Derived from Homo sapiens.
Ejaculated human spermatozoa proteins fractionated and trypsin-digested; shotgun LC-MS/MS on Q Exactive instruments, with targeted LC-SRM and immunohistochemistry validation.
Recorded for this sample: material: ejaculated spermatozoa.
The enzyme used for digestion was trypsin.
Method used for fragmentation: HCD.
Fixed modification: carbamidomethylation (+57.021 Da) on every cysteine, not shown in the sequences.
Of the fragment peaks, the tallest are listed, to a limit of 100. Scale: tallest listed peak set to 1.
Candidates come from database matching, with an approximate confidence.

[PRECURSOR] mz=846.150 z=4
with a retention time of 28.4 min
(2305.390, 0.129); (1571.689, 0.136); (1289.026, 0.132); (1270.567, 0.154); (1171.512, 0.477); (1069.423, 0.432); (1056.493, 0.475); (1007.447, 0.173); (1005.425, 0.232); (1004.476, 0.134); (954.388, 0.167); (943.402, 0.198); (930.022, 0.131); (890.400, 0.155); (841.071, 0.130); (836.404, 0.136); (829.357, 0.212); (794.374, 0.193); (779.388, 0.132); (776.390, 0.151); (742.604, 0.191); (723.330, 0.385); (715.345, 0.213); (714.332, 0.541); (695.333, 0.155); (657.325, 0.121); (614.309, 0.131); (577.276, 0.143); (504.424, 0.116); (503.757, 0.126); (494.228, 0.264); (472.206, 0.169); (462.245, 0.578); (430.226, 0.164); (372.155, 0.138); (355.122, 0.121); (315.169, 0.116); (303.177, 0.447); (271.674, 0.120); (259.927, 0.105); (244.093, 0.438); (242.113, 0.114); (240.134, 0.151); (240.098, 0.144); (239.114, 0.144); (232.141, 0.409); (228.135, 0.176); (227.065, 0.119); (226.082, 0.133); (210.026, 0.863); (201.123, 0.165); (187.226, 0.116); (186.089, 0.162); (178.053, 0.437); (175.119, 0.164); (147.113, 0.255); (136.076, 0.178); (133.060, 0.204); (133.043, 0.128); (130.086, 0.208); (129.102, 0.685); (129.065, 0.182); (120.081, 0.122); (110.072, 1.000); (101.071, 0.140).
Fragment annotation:
175.119	y1 +R
462.245	y3 +WT
577.276	y4 +D
714.332	y5 +H
829.357	y6 +D
943.402	y7 +N
472.206	y7^2+
1056.493	y8 +I
1171.512	y9 +D
1270.567	y10 +V
244.093	b2 +DQ
372.155	b3 +Q
226.082	b2-H2O
227.065	b2-NH3
355.122	b3-NH3
101.071	Q immonium
110.072	H immonium
120.081	F immonium
136.076	Y immonium
Plausible peptides: {"DQQHTKSKGSFSIQHTYHVDINDHDWTR at M+1": 0.90}
Formula: C146H214N46O48 | Explained intensity: 36% | Bonds covered: 11 of 27 | Neutral mass: 3380.571 Da (M+1 peak)